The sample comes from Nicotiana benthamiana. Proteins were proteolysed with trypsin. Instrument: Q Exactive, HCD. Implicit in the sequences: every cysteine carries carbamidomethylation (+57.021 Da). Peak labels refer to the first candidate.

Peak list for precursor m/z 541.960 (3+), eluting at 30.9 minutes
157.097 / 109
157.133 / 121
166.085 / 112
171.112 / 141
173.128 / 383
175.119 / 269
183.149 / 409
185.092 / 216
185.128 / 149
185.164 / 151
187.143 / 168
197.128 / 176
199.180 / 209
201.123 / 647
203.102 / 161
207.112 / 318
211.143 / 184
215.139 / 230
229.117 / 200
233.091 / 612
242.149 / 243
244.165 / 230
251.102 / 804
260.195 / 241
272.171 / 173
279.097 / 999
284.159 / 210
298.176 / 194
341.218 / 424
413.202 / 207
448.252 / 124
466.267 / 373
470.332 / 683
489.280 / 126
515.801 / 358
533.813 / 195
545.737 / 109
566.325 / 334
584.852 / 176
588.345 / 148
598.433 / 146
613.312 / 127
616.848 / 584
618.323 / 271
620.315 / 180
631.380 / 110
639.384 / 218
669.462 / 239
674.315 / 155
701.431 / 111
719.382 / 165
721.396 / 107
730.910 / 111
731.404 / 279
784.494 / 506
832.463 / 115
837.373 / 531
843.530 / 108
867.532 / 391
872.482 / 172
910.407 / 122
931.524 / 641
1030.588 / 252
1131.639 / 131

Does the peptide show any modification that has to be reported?
Yes. What should be reported: oxidation on M7.

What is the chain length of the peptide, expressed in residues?
It has 14 residues.

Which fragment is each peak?
260.195 (y2 +LK), 187.143 (y3++ +L), 470.332 (y4 +P), 598.433 (y5 +K), 669.462 (y6 +A), 784.494 (y7 +D), 931.524 (y8 +M[Oxidation]), 466.267 (y8++), 1030.588 (y9 +V), 515.801 (y9++), 1131.639 (y10 +T), 566.325 (y10++), 616.848 (y11++ +T), 730.910 (y13++ +DI), 279.097 (b2 +YD), 867.532 (y8-CH4SO), 584.852 (y11-CH4SO++), 251.102 (a2)

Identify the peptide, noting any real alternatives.
YDITTVM[Oxidation]DAKPLLK (almost certain)

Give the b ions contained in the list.
b2.

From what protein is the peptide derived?
Starch synthase, chloroplastic/amyloplastic (LOC104222724, A0A1U7VWZ3, Nicotiana sylvestris), residues 377 to 390 (other genes whose proteins hold it: 5).

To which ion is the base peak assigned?
Peak at m/z 279.097, assigned b2: the first 2 residues (YD), charge 1+.